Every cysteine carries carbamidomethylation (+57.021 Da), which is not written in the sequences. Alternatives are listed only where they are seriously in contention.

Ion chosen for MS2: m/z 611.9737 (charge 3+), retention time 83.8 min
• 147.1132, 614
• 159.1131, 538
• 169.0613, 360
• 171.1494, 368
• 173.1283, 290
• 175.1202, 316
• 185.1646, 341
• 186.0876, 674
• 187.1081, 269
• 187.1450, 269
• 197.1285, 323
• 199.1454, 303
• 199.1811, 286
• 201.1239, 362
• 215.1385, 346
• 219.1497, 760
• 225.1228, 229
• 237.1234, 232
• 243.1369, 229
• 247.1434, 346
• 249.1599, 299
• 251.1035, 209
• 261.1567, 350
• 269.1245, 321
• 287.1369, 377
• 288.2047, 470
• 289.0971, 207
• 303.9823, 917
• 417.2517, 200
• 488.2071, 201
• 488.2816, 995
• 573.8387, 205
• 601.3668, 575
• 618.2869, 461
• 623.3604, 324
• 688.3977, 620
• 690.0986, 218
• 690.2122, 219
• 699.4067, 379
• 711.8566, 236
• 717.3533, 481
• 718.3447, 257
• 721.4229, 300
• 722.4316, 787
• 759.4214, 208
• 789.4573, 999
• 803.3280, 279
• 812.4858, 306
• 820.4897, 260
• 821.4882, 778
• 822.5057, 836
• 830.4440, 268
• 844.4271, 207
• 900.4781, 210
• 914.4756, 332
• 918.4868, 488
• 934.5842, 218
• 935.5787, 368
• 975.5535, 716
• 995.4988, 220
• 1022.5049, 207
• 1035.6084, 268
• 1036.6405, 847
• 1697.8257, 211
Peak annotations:
ion	m/z
y1 +R	175.12
y2 +L	288.20
y3 +E	417.25
y4 +A	488.28
y5 +L	601.37
y6 +S	688.40
y7 +T	789.46
y8 +E	918.49
b2 +SV	187.11
b7	803.33
y8-H2O	900.48
a2	159.11
ID: SVCQAQELETSLAELR
Match confidence: 99%
Modified residues: only the fixed ones
Formula: C75H128N22O29S
Calculated monoisotopic mass: 1832.8938 Da
Precursor mass error: +3.0 ppm
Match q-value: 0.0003
Residues whose order the peaks leave open: S1-V2, C3-E7

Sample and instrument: Material from Bos taurus was analysed. Holstein bull calves were fed a high or moderate plane of nutrition for the first 12 weeks of life. Testes parenchyma proteomes were compared to see how early life nutrition affects testicular development. The sample: material: testes parenchyma. Cleaved with trypsin. Precursors were fragmented using HCD; instrument: Q Exactive.